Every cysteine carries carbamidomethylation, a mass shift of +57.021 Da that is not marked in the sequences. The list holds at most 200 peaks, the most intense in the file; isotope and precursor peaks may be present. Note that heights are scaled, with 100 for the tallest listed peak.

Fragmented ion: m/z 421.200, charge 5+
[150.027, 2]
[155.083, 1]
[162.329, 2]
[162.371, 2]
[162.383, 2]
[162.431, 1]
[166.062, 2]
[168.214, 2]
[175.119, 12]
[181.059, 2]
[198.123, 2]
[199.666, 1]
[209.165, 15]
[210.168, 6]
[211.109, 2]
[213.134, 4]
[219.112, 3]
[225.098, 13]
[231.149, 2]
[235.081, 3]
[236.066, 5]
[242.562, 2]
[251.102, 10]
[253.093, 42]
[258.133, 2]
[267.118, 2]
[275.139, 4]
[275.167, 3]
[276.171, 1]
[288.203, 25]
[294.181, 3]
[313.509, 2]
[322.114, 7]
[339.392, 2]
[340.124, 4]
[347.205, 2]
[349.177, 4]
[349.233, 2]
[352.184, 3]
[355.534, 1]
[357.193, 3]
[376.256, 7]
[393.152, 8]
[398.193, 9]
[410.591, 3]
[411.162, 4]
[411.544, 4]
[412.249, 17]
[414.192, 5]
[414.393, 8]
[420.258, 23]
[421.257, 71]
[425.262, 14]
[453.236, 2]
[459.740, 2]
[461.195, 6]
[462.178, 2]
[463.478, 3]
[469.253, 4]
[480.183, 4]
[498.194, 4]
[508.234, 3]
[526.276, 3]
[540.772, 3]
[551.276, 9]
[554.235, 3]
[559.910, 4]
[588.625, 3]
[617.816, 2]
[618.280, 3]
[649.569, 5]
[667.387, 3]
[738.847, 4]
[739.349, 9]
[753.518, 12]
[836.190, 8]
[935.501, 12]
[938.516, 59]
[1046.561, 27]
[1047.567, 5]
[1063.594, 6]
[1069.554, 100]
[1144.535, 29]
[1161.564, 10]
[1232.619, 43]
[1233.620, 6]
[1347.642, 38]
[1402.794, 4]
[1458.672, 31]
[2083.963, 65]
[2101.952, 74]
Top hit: DHSASKEDYMDRLEHLR
ID confidence: 0.99
Mods: none; Elemental formula: C87H136N28O31S; Calculated mass: 2100.9647 Da; Bond coverage: 15 of 16; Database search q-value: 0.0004; Observed mass: 2100.964 Da
Identified fragments: y1 175.119, y3²⁺ 213.134, a2 225.098, b2-H2O 235.081, b2 253.093, y6³⁺ 275.167, y2 288.203, y7³⁺ 313.509, b3-H2O 322.114, b3 340.124, y8³⁺ 357.193, b4-H2O 393.152, y16⁵⁺ 398.193, b4 411.162, y9³⁺ 411.544, y6²⁺ 412.249, y3 425.262, b5-H2O 480.183, b5 498.194, y8-H2O²⁺ 526.276, b14³⁺ 559.910, y5 667.387, y11²⁺ 738.847, y7 938.516, y8 1069.554, y9 1232.619, y9 13C 1233.620, y10 1347.642, y11-H2O 1458.672

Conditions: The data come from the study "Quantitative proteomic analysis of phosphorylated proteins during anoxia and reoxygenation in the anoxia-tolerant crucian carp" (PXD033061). The material is from Carassius carassius. Experimental condition: material: brain; extract: phosphopeptides (TiO2 enrichment). The digest was prepared with trypsin. For these measurements the instrument was Q Exactive.